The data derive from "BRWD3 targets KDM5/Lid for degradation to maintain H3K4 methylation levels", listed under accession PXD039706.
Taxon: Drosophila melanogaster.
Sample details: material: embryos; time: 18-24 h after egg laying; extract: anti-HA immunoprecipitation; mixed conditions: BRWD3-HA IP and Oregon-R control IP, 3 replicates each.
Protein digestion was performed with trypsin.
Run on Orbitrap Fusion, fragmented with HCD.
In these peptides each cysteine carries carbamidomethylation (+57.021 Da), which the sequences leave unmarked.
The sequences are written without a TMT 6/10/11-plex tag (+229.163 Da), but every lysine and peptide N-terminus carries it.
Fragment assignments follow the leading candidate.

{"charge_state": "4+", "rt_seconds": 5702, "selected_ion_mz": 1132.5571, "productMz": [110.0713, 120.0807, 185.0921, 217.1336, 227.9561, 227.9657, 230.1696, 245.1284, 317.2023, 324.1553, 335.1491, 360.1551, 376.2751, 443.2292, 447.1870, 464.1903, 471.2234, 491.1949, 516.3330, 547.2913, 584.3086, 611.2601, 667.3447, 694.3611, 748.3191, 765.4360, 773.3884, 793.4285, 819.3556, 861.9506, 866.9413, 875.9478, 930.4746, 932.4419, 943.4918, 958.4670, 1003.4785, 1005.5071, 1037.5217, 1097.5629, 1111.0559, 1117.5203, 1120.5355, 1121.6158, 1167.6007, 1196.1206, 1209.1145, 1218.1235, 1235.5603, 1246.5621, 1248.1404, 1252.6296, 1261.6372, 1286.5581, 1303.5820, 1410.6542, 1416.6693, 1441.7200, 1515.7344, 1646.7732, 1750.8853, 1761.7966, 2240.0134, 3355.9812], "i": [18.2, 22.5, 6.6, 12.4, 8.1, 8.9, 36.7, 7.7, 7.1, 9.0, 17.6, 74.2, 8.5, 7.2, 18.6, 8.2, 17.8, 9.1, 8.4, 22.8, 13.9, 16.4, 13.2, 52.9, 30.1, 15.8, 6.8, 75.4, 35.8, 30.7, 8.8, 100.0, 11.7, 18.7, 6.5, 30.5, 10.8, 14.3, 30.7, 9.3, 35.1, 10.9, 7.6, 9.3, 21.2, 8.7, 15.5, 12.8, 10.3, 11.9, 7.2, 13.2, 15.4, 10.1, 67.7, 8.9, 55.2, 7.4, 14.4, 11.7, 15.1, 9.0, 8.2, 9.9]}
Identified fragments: 875.9478 b12++; 793.4285 b5; 360.1551 internal-PFD; 1303.5820 y11; 1416.6693 y12; 694.3611 b4; 230.1696 cleaved tag; 819.3556 y6; 1111.0559 b16++; 1037.5217 b15++; 748.3191 y5; 547.2913 b3; 120.0807 imm F; 1167.6007 b17++; 932.4419 y7; 447.1870 internal-SPFD; 110.0713 imm H; 471.2234 internal-PPEF; 335.1491 y2; 611.2601 y4; 765.4360 a5; 1209.1145 b18-H2O++; 1261.6372 b19++; 1750.8853 b12; 1515.7344 y13; 1005.5071 b7; 584.3086 internal-PPEFI; 1252.6296 b19-H2O++; 1218.1235 b18++; 217.1336 internal-PF-CO; 1246.5621 y10; 1646.7732 y14; 1117.5203 y9; 1003.4785 y8; 1235.5603 b9; 1286.5581 y11-NH3; 491.1949 internal-PFDM; 324.1553 internal-PPE; 1761.7966 y15; 866.9413 b12-H2O++; 516.3330 internal-TGK; 464.1903 y3; 245.1284 internal-PF; 1120.5355 b8; 317.2023 b1; 185.0921 internal-SP
Assignment: STEFVPDDDTGKPPEFITSPFDMVIGENALAHFECR
How sure: confident
Lower-ranked matches: -
Modified residues: only the fixed ones; Theoretical neutral mass: 4526.1816 Da; Mass error: +3.9 ppm; Explained intensity: 84%; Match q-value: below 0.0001; Order not shown by the fragments: T2-E3, P6-D7, T10-K12, P13-E15, P20-F21, C35-R36